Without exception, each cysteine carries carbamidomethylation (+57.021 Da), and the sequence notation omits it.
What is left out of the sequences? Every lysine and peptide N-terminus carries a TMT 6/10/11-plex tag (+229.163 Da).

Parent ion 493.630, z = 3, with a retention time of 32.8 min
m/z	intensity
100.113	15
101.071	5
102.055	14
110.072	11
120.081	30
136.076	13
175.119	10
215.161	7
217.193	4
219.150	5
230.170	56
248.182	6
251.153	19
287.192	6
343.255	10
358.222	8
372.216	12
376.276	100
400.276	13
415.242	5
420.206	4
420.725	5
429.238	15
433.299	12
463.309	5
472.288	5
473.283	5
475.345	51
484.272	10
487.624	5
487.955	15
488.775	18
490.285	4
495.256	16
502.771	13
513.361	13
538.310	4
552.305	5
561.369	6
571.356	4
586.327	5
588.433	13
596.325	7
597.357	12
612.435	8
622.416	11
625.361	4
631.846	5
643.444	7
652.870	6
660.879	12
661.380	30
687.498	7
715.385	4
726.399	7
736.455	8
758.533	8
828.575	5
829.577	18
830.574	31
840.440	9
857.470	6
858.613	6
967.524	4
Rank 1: RDLENFVK
Conf.: near certain, 99%
Close rivals: none in contention
Modified residues: only the fixed ones
Monoisotopic mass: 1477.8659 Da
Matched intensity: 50%
Bonds covered: 5 of 7
Stretches of unproven order: R1-D2, L3-E4
Labelled peaks:
y1 376.276
y2 475.345
y3 622.416
y4 736.455
b2++ 251.153
b4++ 372.216
b5 857.470
b5++ 429.238
b6++ 502.771
b7++ 552.305
b2-NH3 484.272
b3-NH3 597.357
b4-NH3 726.399
b5-NH3 840.440
b5-NH3++ 420.725
p-H2O+++ 487.624
p-NH3+++ 487.955
immonium E 102.055
immonium F 120.081
cleaved tag 230.170

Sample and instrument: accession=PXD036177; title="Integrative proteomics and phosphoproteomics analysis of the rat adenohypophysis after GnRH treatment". Taxonomy: Rattus norvegicus. Sample details: material: adenohypophysis; multiplexed conditions: negative control and GnRH (gonadorelin) treated. Protease for the digest: trypsin. MS2 spectra: HCD, acquired on Q Exactive HF.